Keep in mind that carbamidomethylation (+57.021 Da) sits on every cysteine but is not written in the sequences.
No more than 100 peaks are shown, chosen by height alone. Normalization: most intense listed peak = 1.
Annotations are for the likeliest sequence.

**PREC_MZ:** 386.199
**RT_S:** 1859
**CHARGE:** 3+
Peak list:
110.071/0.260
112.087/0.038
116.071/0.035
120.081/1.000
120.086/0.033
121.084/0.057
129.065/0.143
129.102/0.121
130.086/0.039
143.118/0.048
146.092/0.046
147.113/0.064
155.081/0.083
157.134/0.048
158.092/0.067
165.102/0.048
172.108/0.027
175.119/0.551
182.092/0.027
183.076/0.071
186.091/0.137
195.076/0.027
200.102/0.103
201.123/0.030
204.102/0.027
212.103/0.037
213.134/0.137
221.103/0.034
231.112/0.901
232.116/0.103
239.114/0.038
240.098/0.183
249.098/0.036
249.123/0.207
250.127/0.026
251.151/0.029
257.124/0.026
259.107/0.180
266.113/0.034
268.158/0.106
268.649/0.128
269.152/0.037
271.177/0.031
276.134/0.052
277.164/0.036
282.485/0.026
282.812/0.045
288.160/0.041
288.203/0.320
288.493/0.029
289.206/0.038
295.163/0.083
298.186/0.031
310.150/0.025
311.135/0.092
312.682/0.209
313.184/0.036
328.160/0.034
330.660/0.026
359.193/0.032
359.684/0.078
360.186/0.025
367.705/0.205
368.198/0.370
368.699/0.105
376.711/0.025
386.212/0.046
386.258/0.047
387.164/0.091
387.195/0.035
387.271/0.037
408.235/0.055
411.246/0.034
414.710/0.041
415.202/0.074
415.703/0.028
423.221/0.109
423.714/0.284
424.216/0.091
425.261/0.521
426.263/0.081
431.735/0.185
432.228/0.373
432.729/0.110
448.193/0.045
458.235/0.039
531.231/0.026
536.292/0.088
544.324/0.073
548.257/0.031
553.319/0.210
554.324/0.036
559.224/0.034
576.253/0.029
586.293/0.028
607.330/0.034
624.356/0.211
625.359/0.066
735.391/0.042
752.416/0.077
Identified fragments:
175.119,y1 +R
288.203,y2 +L
425.261,y3 +H
213.134,y3^2+
553.319,y4 +Q
277.164,y4^2+
624.356,y5 +A
312.682,y5^2+
752.416,y6 +Q
376.711,y6^2+
158.092,y1-17
271.177,y2-17
408.235,y3-17
536.292,y4-17
268.649,y4-17^2+
607.330,y5-17
735.391,y6-17
368.198,y6-17^2+
432.228,y7-17^2+
259.107,b2-18
249.123,a2
172.108,int. QA-28
200.102,int. QA
251.151,int. HL
257.124,int. QQ
276.134,int. FQ
328.160,int. QQA
110.071,immonium H
112.087,immonium R-17
120.081,immonium F
121.084,immonium F isotope
250.127,a2 isotope
269.152,y4-17^2+ isotope
289.206,y2 isotope
313.184,y5^2+ isotope
368.699,y6-17^2+ isotope
426.263,y3 isotope
432.729,y7-17^2+ isotope
554.324,y4 isotope
625.359,y5 isotope
Proposed sequence: EFQQAQHLR
Posterior probability: 0.99
Not ruled out: none
PTMs: none | Bond coverage: 6 of 8 | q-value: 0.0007 | Measured neutral mass: 1155.575 Da

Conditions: Proteins were cut into peptides with trypsin. Instrument and fragmentation method: Orbitrap Exploris 480, HCD.